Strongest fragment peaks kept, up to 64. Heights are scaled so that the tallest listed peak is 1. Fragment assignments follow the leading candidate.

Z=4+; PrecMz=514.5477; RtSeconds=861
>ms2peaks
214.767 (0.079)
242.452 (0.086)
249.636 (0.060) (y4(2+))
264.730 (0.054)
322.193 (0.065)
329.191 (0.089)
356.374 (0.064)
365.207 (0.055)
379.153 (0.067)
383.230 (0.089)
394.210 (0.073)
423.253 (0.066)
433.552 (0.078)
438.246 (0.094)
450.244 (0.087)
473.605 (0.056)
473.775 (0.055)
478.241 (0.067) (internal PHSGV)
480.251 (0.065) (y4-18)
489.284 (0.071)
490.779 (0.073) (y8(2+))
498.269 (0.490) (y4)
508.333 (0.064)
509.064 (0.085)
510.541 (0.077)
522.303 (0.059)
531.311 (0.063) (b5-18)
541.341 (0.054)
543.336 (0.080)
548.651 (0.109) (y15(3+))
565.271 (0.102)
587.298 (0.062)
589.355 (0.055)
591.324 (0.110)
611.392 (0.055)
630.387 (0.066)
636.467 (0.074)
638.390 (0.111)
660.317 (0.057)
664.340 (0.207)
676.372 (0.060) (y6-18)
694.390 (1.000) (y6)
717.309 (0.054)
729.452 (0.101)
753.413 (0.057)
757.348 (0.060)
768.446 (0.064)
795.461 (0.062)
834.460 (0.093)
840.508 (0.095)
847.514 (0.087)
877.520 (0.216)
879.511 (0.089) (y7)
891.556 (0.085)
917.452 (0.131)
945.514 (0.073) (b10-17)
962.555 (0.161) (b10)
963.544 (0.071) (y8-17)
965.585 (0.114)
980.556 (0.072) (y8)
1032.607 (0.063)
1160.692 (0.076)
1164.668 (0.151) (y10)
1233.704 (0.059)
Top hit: KVSPHSGVVALTK[+57.0215]PVPEPR - 0.40

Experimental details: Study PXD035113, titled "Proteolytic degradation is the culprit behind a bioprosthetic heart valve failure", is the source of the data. Species of origin: Homo sapiens. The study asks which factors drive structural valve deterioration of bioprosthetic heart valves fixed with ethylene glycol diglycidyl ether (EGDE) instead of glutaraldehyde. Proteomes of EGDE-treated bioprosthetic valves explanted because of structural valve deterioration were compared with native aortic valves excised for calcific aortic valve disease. Protease: trypsin. MS/MS acquired on maXis.